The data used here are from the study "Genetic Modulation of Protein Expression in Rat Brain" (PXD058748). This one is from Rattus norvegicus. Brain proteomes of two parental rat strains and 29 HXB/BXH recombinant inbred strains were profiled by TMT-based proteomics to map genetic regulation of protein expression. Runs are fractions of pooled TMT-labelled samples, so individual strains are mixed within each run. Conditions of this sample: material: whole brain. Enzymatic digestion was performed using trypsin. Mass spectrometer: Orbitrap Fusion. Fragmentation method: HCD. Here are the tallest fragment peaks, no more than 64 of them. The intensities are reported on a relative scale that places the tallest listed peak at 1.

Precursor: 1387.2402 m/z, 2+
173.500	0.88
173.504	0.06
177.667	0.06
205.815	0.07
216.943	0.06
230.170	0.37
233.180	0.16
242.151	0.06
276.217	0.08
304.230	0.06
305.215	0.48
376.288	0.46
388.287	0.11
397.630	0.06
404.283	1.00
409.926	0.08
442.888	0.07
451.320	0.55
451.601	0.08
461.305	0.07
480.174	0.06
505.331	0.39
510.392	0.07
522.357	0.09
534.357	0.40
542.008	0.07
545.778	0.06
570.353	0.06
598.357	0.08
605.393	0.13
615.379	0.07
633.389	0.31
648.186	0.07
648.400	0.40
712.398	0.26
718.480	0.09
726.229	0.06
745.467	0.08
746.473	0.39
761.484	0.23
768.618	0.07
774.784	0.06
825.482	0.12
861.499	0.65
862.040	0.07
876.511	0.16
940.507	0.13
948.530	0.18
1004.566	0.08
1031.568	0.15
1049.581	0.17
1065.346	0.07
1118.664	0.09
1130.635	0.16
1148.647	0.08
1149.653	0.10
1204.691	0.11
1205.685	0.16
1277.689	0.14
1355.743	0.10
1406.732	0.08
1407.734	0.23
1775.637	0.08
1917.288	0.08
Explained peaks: y1 at 451.320; y2 at 598.357; y3 at 712.398; y4 at 825.482; y5 at 940.507; b1 at 404.283; b2 at 505.331; b3 at 633.389; b4 at 746.473; b5 at 861.499; b6 at 948.530; b7 at 1049.581; b8 at 1148.647; b9 at 1277.689; b10 at 1406.732; y2-CH4SO at 534.357; y3-CH4SO at 648.400; y4-CH4SO at 761.484; y5-CH4SO at 876.511; y6-CH4SO at 1004.566; y8-CH4SO at 1204.691; b3-H2O at 615.379; b7-H2O at 1031.568; b8-H2O at 1130.635; a1 at 376.288; a3 at 605.393; a4 at 718.480; internal QL at 242.151; cleaved tag at 305.215; b8 iso1 at 1149.653
Match: (+304.21)-VTQLDSTVEEVSLQDINM(+15.99)K(+304.21)
Confidence in the match: almost certain
Close rivals: none in contention
PTMs: a TMTpro tag on the N-terminus, oxidation on M18 and a TMTpro tag on K19
Mass error: -1.9 ppm
Share of listed intensity explained: 66%
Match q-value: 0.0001
From protein: Wiskott-Aldrich syndrome protein family member (Wasf3, M0R7F3)
Residues: 80-98
Precursor neutral mass: 2772.466 Da
Residues the ladder does not order: V11-Q14